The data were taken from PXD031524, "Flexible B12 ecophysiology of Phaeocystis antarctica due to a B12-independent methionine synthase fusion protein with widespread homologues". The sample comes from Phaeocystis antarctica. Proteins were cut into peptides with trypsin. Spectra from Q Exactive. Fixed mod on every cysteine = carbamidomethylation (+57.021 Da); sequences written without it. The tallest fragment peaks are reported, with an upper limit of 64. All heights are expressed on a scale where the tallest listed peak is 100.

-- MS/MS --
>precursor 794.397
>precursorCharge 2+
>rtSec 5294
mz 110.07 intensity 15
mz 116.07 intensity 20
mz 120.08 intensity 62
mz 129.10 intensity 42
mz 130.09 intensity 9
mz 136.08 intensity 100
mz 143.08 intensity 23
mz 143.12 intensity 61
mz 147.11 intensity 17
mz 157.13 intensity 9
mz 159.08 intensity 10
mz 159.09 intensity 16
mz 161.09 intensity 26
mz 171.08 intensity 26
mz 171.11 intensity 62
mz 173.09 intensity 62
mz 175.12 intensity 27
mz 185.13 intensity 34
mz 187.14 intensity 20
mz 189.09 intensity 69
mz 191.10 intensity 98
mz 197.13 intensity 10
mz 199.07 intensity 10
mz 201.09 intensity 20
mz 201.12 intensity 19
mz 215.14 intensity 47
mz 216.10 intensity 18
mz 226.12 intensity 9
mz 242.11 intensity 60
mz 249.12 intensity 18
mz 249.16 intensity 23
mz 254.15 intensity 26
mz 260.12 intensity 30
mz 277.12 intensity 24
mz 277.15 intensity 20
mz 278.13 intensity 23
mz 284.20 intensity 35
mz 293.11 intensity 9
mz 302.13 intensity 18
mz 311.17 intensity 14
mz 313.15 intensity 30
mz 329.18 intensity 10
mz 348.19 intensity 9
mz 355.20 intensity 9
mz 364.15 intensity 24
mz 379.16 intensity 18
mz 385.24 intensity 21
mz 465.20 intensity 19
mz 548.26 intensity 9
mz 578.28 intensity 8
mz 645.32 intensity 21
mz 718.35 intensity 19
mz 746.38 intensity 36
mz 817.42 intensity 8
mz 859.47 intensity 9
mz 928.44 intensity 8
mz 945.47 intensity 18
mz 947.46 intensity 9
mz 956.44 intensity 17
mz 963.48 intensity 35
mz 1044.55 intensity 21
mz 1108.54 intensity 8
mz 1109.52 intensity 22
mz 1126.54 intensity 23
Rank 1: GILTNYTAEYIASTA [99%]
Modifications: none | Elemental formula: C71H110N16O25 | Monoisotopic mass: 1586.7828 Da | Precursor neutral mass: 1586.779 Da
Peak assignments:
136.08,imm. Y
143.12,a2
157.13,IA-CO internal
159.08,AS internal
161.09,ST-CO internal
171.08,ST-H2O internal
171.11,b2
173.09,y2-H2O
185.13,IA internal
187.14,LT-CO internal
189.09,ST internal
191.10,y2
197.13,LT-H2O internal
201.09,AE internal
215.14,LT internal
216.10,TN internal
249.16,YI-CO internal
260.12,y3-H2O
277.15,YI internal
278.13,y3
284.20,b3
293.11,EY internal
302.13,TAE internal
311.17,LTN-H2O internal
329.18,LTN internal
348.19,YIA internal
364.15,AEY internal
379.16,TNY internal
385.24,b4
465.20,YTAE internal
645.32,b6-NH3
945.47,b9-H2O
963.48,b9
1108.54,b10-H2O
1109.52,b10-NH3
1126.54,b10